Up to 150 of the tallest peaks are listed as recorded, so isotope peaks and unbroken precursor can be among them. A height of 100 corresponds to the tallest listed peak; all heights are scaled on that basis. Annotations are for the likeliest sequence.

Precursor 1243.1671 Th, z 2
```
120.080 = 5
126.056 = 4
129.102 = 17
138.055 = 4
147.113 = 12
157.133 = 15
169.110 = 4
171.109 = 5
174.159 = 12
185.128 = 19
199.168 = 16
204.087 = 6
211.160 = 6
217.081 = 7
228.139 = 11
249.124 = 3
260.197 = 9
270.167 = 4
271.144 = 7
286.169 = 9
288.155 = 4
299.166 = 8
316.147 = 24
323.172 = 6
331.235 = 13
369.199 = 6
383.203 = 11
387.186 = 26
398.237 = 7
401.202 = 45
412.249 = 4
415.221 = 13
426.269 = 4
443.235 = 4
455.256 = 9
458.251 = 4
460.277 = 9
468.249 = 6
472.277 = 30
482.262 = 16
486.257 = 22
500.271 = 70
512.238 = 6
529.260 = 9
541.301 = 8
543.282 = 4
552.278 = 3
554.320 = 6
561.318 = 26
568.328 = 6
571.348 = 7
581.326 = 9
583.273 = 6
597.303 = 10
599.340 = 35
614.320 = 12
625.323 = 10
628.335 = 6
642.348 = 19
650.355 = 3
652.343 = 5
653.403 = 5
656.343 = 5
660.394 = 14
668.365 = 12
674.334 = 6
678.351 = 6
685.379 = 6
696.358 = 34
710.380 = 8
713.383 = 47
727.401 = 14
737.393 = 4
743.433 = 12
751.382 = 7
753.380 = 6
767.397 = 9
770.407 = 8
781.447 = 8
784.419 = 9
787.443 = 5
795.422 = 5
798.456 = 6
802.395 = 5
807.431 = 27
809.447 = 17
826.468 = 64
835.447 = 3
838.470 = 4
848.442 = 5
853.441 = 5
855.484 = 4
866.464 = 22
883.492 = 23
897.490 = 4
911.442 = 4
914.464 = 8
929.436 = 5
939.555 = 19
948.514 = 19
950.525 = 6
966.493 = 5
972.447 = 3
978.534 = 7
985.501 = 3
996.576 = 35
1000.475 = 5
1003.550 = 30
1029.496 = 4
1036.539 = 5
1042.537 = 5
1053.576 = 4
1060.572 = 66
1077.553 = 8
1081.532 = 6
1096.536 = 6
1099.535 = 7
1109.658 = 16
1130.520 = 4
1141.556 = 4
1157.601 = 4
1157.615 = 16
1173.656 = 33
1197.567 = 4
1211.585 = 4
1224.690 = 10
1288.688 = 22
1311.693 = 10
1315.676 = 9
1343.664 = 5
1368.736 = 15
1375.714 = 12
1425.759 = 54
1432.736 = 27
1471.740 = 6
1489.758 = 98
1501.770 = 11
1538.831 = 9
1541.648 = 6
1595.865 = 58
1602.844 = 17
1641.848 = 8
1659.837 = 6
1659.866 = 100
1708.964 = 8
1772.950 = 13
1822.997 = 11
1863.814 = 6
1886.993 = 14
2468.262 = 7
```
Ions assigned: 147.11 y1; 260.20 y2; 331.24 y3; 460.28 y4; 660.39 y6; 807.43 y7; 1003.55 y9; 1060.57 y10; 1173.66 y11; 1288.69 y12; 1375.71 y13; 1432.74 y14; 1489.76 y15; 1602.84 y16; 1659.87 y17; 1772.95 y18; 1886.99 y19; 185.13 b2; 401.20 b4; 500.27 b5; 599.34 b6; 713.38 b7; 826.47 b8; 883.49 b9; 996.58 b10; 1425.76 b15; 129.10 y1-H2O; 743.43 y7-CH4SO; 939.56 y9-CH4SO; 1109.66 y11-CH4SO; 1224.69 y12-CH4SO; 1368.74 y14-CH4SO; 1471.74 y15-H2O; 1595.87 y17-CH4SO; 1641.85 y17-H2O; 1823.00 y19-CH4SO; 482.26 b5-H2O; 581.33 b6-H2O; 696.36 b7-NH3; 809.45 b8-NH3; 866.46 b9-NH3; 157.13 a2; 472.28 a5; 571.35 a6; 217.08 internal TD; 415.22 internal TDVV; 426.27 internal VVNI; 443.24 internal PVM(ox)V
Suggested sequence: AITDVVNIGIGGSDLGPVM(ox)VTEALK
Reliability: 0.99
Close rivals: none
Molecular formula: C108H185N27O37S | Calculated mass: 2484.3145 Da | Bond coverage: 20 of 24 | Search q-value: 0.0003 | Precursor neutral mass: 2484.320 Da | Residues the ladder does not order: A1-I2, T3-D4, P17-V18, V20-T21

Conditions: The digest was prepared with trypsin.